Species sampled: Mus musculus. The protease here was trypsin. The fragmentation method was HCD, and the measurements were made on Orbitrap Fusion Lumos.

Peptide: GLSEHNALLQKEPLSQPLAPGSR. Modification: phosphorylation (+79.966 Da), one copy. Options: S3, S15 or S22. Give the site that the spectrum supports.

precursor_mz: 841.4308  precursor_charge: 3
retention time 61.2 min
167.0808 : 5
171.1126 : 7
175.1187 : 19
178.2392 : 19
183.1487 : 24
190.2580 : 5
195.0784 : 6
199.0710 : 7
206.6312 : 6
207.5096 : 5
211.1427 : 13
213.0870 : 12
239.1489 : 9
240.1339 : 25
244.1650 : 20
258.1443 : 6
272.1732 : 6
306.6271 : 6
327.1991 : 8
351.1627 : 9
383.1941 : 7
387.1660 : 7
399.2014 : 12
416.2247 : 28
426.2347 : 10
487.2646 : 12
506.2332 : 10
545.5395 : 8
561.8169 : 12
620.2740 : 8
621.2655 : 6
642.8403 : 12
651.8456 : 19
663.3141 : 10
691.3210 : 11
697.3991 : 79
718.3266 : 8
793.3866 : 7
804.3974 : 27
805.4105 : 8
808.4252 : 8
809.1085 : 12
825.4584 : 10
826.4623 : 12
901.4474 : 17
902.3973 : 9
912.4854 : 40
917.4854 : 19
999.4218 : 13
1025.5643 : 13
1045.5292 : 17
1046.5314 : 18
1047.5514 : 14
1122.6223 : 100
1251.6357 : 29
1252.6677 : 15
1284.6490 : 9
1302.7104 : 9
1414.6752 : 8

Agreement with y9 at 912.4854, y10 at 1025.5643 and y11 at 1122.6223 is found for S3 but not for S15. Putting the modification on S3 matches y7 at 697.3991, y9 at 912.4854 and y11 at 1122.6223; putting it on S22 does not. S3 bears the modification, and the peptide is GLS(ph)EHNALLQKEPLSQPLAPGSR.

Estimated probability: 99%
Peaks accounted for: 175.1187 is y1 +R | 416.2247 is y4 +PGS | 487.2646 is y5 +A | 697.3991 is y7 +PL | 825.4584 is y8 +Q | 912.4854 is y9 +S | 1025.5643 is y10 +L | 1122.6223 is y11 +P | 561.8169 is y11++ | 171.1126 is b2 +GL | 399.2014 is y4-NH3 | 808.4252 is y8-NH3 | 240.1339 is b3-H3PO4 | 506.2332 is b5-H3PO4 | 620.2740 is b6-H3PO4 | 691.3210 is b7-H3PO4 | 804.3974 is b8-H3PO4 | 917.4854 is b9-H3PO4 | 651.8456 is b12-H3PO4++ | 183.1487 is int(PL-CO) | 211.1427 is int(PL) | 258.1443 is int(KE) | 426.2347 is int(PLSQ)